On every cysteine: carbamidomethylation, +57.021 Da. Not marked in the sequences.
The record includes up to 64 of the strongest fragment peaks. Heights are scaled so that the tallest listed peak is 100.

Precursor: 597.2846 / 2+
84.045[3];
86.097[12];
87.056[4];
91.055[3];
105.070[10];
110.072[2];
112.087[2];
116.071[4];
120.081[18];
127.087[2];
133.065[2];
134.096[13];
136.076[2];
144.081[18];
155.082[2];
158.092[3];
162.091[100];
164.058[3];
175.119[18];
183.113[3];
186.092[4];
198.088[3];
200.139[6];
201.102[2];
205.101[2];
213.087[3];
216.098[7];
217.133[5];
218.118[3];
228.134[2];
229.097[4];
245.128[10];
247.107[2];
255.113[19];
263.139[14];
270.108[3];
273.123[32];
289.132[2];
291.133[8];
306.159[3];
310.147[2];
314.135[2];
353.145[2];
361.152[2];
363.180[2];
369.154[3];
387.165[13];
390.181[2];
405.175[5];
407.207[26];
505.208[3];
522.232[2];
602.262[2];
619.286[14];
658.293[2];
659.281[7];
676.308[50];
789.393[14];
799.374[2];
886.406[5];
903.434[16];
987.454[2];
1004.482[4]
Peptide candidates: {"[+42.0106]-FTNIGPDTMR": "confident"}
Molecular formula: C51H80N14O17S
Theoretical neutral mass: 1192.5547 Da
Mass error: -0.0 ppm
Protein: Fibronectin (FN1, P02751)
Location: 1366-1375
Species: Homo sapiens
Order taken from the database: none
Explained peaks: 162.091 is a1 | 676.308 is y6 | 273.123 is b2-H2O | 407.207 is y3 | 175.119 is y1 | 120.081 is Imm-F | 903.434 is y8 | 263.139 is a2 | 619.286 is y5 | 789.393 is y7 | 387.165 is b3-H2O | 86.097 is Imm-L/I | 291.133 is b2 | 659.281 is y6-NH3 | 216.098 is internal TN | 200.139 is internal NI-CO | 405.175 is b3 | 886.406 is y8-NH3 | 87.056 is Imm-N | 1004.482 is y9 | 306.159 is y2 | 158.092 is y1-NH3 | 213.087 is internal PD | 198.088 is internal TN-H2O | 270.108 is internal GPD | 505.208 is y4-NH3 | 602.262 is y5-NH3 | 112.087 is Imm-R-NH3 | 155.082 is internal GP | 314.135 is internal PDT | 658.293 is y6-H2O | 127.087 is internal GP-CO | 522.232 is y4 | 390.181 is y3-NH3 | 289.132 is y2-NH3 | 987.454 is y9-NH3 | 228.134 is internal NI | 310.147 is y5++

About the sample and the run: The analysed material came from Homo sapiens. Conditions of this sample: health: Merkel cell carcinoma; material: extracellular vesicles (exosomes) from cell culture; strain: MCC13. The digestion used trypsin. The peptide ions were fragmented by HCD.